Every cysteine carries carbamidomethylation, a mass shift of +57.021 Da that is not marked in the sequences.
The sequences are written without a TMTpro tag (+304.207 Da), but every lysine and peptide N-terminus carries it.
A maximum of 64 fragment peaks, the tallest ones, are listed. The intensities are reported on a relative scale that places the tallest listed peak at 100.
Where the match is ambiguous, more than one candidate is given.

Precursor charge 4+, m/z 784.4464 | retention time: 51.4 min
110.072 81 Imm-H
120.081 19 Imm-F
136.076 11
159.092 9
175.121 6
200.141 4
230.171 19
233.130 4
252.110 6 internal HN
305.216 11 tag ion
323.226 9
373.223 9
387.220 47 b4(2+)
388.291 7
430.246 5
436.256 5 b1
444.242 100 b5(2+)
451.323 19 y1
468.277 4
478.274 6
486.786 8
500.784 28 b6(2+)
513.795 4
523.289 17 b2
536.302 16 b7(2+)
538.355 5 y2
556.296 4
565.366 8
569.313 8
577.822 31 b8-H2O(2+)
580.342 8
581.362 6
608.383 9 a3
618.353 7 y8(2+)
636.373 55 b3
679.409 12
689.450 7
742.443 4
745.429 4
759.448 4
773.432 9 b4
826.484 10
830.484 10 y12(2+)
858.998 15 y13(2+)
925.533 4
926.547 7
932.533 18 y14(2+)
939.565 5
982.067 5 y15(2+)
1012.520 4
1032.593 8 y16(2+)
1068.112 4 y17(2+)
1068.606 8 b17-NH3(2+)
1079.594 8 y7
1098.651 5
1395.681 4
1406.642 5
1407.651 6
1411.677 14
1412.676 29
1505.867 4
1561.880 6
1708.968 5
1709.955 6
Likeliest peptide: MSLHNLATVFGPTLLRPSEVESK (99%)
Modified residues: only the fixed ones
Formula: C128[13C]14H234N32[15N]4O40S
Monoisotopic mass: 3133.7455 Da
Cleavages seen: 15 of 22
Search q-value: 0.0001
Source protein: Active breakpoint cluster region-related protein (Abr, Q5SSL4)
Protein's organism: Mus musculus
Observed mass: 3133.756 Da

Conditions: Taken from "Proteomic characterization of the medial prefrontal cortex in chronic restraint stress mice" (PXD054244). Species: Mus musculus. Conditions of this sample: material: medial prefrontal cortex. Protease for the digest: trypsin. Acquisition was done on Orbitrap Fusion Lumos.